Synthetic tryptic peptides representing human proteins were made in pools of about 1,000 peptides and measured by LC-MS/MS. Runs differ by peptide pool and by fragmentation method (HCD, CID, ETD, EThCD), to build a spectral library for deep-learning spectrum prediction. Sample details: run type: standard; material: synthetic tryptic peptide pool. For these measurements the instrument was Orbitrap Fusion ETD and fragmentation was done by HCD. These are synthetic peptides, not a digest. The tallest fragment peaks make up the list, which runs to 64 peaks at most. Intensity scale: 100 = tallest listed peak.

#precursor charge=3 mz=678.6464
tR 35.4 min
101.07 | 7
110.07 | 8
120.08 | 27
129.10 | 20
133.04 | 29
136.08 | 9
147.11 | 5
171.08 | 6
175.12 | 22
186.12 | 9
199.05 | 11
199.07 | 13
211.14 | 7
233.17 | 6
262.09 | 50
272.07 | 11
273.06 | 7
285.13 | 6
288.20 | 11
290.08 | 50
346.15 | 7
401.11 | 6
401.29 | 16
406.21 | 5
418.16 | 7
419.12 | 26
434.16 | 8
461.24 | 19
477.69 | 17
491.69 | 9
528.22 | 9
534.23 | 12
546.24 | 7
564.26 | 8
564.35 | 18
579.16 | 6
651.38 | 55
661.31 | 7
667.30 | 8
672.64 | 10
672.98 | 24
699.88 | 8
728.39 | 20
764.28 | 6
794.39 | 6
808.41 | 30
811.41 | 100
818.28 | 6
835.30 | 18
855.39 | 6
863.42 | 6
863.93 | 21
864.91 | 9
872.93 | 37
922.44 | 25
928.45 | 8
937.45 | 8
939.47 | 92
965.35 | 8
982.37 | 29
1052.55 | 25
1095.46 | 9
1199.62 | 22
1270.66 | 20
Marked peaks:
175.12 y1
288.20 y2
401.29 y3
564.35 y4
651.38 y5
811.41 y6
406.21 y6^2
939.47 y7
1052.55 y8
1199.62 y9
1270.66 y10
699.88 y11^2
728.39 y12^2
808.41 y13^2
872.93 y14^2
937.45 y15^2
290.08 b2
419.12 b3
579.16 b4
764.28 b6
835.30 b7
418.16 b7^2
982.37 b8
491.69 b8^2
1095.46 b9
794.39 y6-NH3
922.44 y7-NH3
461.24 y7-H2O^2
863.93 y14-H2O^2
928.45 y15-H2O^2
272.07 b2-H2O
401.11 b3-H2O
818.28 b7-NH3
965.35 b8-NH3
133.04 a1
262.09 a2
672.64 precursor-H2O^3
672.98 precursor-NH3^3
186.12 int(GK)
346.15 int(C[Carbamidomethyl]GK)
101.07 imm Q
120.08 imm F
136.08 imm Y
Ranked matches:
1. C[Carbamidomethyl]EEC[Carbamidomethyl]GKAFIQC[Carbamidomethyl]SYLIR, 0.99
Elemental formula: C86H136N24O27S3 | Calculated mass: 2032.9169 Da | Error: +0.2 ppm | Matched intensity: 83% | Backbone bonds with an ion: 15 of 15 | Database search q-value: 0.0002 | Observed mass: 2032.917 Da